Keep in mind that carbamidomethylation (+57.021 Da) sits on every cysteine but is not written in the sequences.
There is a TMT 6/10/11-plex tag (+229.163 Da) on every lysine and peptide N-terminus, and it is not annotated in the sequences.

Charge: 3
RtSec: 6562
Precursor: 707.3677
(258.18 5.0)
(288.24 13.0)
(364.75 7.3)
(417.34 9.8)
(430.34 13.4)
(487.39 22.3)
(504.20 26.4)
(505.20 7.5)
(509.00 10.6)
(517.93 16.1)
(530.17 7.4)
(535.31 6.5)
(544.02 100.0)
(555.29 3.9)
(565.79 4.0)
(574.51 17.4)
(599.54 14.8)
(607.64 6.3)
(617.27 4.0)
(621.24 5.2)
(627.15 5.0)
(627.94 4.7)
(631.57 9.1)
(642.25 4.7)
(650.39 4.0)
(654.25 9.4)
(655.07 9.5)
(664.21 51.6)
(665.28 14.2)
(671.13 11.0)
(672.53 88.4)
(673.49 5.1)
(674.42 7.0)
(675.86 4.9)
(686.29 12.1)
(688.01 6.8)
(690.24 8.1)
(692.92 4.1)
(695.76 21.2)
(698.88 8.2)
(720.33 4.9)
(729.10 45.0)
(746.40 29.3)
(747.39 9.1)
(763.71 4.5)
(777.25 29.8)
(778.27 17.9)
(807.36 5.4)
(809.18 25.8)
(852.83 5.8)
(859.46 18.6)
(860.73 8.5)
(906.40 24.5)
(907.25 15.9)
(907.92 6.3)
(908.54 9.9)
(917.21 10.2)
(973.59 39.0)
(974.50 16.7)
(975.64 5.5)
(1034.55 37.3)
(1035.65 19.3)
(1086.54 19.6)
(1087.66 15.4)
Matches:
* ATQSEINIQEICSEIR (prob. 99%)
Chemical formula: C85[13C]4H151N24[15N]O32S
Error: +1.4 ppm
Share of listed intensity explained: 74%
Backbone bonds with an ion: 13 of 15
Species: Paratrimastix pyriformis
Precursor neutral mass: 2119.081 Da
Order taken from the database: A1-Q3
Marked peaks: 544.02 b8++, 672.53 b10++, 664.21 y5+, 729.10 b11++, 973.59 b15++, 1034.55 y8+, 777.25 y6+, 746.40 b5+, 504.20 y4+, 809.18 b12++, 906.40 y7+, 1086.54 b8+, 1035.65 y8+ isotope, 859.46 b6+, 778.27 y6+ isotope, 574.51 y9++, 517.93 y8++, 907.25 y7+ isotope, 1087.66 b8+ isotope, 665.28 y5+ isotope, 430.34 b6++, 288.24 y2+, 917.21 b14++, 417.34 y3+, 631.57 y10++, 747.39 b5+ isotope, 505.20 y4+ isotope, 530.17 b3+, 688.01 y11++, 907.92 b14-H2O++, 617.27 b4+

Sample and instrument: Species of origin: Paratrimastix pyriformis. Conditions of this sample: material: cells; tmt channels: differential centrifugation subcellular fractions (LOPIT). Peptides were produced with trypsin as the protease. Acquisition details: instrument Orbitrap Fusion, fragmentation CID. Expect fragment mass errors of up to 0.5 m/z.